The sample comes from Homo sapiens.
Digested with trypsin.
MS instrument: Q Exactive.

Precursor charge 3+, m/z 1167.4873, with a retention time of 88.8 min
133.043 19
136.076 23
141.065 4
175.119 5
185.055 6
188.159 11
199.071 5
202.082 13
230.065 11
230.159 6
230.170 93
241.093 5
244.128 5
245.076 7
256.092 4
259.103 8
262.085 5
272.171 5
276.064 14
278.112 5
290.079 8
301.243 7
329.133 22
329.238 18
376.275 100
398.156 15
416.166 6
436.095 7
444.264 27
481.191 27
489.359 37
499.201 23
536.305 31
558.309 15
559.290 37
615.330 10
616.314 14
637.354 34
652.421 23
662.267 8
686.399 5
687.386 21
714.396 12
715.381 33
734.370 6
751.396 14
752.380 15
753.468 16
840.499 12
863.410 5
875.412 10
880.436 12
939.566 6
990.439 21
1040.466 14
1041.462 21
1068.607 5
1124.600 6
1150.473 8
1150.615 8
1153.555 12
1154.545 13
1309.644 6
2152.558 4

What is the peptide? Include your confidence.
[TMT6plex]-VN[Deamidated]DGVC[Carbamidomethyl]DC[Carbamidomethyl]C[Carbamidomethyl]DGTDEYNSGVIC[Carbamidomethyl]ENTC[Carbamidomethyl]K[TMT6plex]
Estimated probability: 99%

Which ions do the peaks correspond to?
  376.28 y1+
  536.31 y2+
  637.35 y3+
  751.40 y4+
  880.44 y5+
  1040.47 y6+
  1153.56 y7+
  1309.64 y9+
  329.24 b1+
  444.26 b2+
  559.29 b3+
  616.31 b4+
  715.38 b5+
  875.41 b6+
  990.44 b7+
  1150.47 b8+
  734.37 y4-NH3+
  863.41 y5-NH3+
  301.24 a1+
  687.39 a5+
  202.08 int(NS)
  241.09 int(NSG-H2O)
  244.13 int(SGV)
  245.08 int(DE)
  259.10 int(NSG)
  262.09 int(TC[Carbamidomethyl])
  276.06 int(C[Carbamidomethyl]D)
  278.11 int(YN)
  290.08 int(C[Carbamidomethyl]E)
  436.10 int(C[Carbamidomethyl]DC[Carbamidomethyl])
  133.04 immonium C(cam)
  136.08 immonium Y
  230.17 cleaved tag

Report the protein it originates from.
Glucosidase 2 subunit beta (PRKCSH, P14314), residues 92 to 117.

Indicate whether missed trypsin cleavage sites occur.
None present.